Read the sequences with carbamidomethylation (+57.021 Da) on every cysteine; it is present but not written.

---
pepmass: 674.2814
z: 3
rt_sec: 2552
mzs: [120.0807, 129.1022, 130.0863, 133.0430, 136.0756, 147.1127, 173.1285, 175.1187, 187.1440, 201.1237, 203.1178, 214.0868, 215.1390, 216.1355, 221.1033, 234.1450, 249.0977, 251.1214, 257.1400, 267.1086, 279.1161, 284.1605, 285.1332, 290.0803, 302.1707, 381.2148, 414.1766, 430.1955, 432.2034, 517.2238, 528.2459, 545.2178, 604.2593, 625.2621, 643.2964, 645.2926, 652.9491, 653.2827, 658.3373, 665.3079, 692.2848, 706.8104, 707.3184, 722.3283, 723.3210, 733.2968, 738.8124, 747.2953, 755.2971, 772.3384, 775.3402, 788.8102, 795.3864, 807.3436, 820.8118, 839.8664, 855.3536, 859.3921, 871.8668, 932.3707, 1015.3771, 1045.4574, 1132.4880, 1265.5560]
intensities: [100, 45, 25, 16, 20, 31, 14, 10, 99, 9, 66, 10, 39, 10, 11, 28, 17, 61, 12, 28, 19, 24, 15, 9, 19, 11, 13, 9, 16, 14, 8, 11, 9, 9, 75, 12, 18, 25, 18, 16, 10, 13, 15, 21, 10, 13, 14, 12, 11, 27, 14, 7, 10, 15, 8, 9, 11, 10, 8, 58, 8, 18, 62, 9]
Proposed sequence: FMEHFYCFHGHM(ox)FSK
Confidence: firm
Lower-ranked matches: none
Formula: C94H121N23O22S3; Theoretical neutral mass: 2019.8219 Da; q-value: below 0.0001; Neutral mass: 2019.822 Da; Order not fixed by the main ion series: none
Peak annotations: 120.0807 is Imm-F, 129.1022 is y1-H2O+, 130.0863 is y1-NH3+, 133.0430 is Imm-C(cam), 136.0756 is Imm-Y, 147.1127 is y1+, 216.1355 is y2-H2O+, 234.1450 is y2+, 251.1214 is a2+, 279.1161 is b2+, 381.2148 is y3+, 414.1766 is internal EHF, 430.1955 is y7++, 517.2238 is a4+, 528.2459 is y4+, 545.2178 is b4+, 625.2621 is y14+++, 652.9491 is prec-CH4SO+++, 653.2827 is prec-CH4SO+++ 13C, 665.3079 is y5+, 692.2848 is b5+, 706.8104 is y11-CH4SO++, 707.3184 is y11-CH4SO++ 13C, 722.3283 is y6+, 738.8124 is y11++, 747.2953 is b11++, 775.3402 is y12-CH4SO++, 795.3864 is y7-CH4SO+, 807.3436 is y12++, 820.8118 is b12++, 839.8664 is y13-CH4SO++, 855.3536 is b6+, 859.3921 is y7+, 871.8668 is y13++, 1015.3771 is b7+, 1265.5560 is y10-CH4SO+
Another precursor seems to contribute: TLSLCEPNPCR [z=2] - 175.1187 is y1+, 215.1390 is b2+, 302.1707 is b3+, 432.2034 is y3+, 643.2964 is y5+, 772.3384 is y6+, 932.3707 is y7+, 1045.4574 is y8+, 1132.4880 is y9+

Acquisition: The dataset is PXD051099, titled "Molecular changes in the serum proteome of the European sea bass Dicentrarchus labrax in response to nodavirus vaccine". Sampled organism(s): Dicentrarchus labrax. Sample conditions: material: blood serum. Digest: trypsin. The instrument in this experiment was Orbitrap Exploris 480.